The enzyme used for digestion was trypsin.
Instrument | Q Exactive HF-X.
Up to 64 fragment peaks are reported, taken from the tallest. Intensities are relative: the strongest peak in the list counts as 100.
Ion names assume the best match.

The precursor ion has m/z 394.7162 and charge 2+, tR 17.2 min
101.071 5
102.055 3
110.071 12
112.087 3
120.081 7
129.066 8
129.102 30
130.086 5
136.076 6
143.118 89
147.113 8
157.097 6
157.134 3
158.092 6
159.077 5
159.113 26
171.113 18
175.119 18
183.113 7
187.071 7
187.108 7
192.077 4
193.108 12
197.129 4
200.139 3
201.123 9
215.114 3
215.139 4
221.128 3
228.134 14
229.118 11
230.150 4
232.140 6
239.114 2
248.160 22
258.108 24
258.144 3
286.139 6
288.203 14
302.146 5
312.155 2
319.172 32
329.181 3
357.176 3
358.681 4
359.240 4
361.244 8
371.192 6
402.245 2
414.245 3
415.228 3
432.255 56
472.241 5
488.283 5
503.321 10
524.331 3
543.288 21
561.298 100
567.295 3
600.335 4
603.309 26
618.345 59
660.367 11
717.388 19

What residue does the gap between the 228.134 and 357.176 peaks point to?
Between the peaks lies a gap of 129.042, matching glutamate (E), for which the residue mass is 129.043.

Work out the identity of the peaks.
175.119 [y1 +R], 232.140 [y2 +G], 319.172 [y3 +S], 432.255 [y4 +L], 561.298 [y5 +E], 660.367 [y6 +V], 717.388 [y7 +G], 129.066 [b2 +AG], 228.134 [b3 +V], 357.176 [b4 +E], 158.092 [y1-NH3], 215.114 [y2-NH3], 302.146 [y3-NH3], 414.245 [y4-H2O], 415.228 [y4-NH3], 543.288 [y5-H2O], 101.071 [a2], 200.139 [a3], 329.181 [a4], 258.144 [int LSG], 102.055 [imm E], 112.087 [imm R-NH3]

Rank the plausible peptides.
AGVELSGR
Assignment confidence: confident, 99%
Likely interfering peptide: AVDAALTK, 2+, precursor 394.73. Ions: 147.113 [y1], 171.113 [b2], 248.160 [y2], 286.139 [b3], 361.244 [y3], 503.321 [y5], 618.345 [y6]